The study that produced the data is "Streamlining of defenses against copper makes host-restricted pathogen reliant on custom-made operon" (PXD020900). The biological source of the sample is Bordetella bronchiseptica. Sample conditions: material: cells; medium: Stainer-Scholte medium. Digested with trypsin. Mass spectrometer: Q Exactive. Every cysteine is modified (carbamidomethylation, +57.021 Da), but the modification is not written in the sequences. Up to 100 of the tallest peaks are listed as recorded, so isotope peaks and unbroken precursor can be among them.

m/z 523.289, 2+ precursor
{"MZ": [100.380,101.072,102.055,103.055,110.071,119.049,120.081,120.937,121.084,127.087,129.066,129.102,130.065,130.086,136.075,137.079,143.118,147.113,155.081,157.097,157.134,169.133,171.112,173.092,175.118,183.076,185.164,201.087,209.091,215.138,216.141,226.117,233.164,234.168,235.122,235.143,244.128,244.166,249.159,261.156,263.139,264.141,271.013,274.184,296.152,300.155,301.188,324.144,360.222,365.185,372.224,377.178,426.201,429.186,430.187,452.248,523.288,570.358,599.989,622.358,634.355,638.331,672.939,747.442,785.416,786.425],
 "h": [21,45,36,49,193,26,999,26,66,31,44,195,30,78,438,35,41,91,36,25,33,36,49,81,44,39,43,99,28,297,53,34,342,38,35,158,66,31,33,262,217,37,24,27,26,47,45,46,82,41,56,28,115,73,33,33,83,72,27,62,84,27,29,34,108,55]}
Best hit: EALAIGMVNK
Match confidence: fairly confident, 90%
Intensity explained: 22%
Bonds covered: 4 of 9
Taxon: Bordetella bronchiseptica
Precursor neutral mass: 1044.563 Da
Fragment matches: 147.113 is y(1), 261.156 is y(2), 360.222 is y(3), 201.087 is b(2), 785.416 is b(8), 129.102 is y(1)-H2O, 130.086 is y(1)-NH3, 244.128 is y(2)-NH3, 183.076 is b(2)-H2O, 102.055 is a(1), 173.092 is a(2), 523.288 is p^2, 786.425 is b(8) M+1
Likely also present: EAVLGLVAM[Oxidation]K (2+, m/z 523.80): 300.155 is b(3), 365.185 is y(3), 634.355 is y(6), 747.442 is y(7)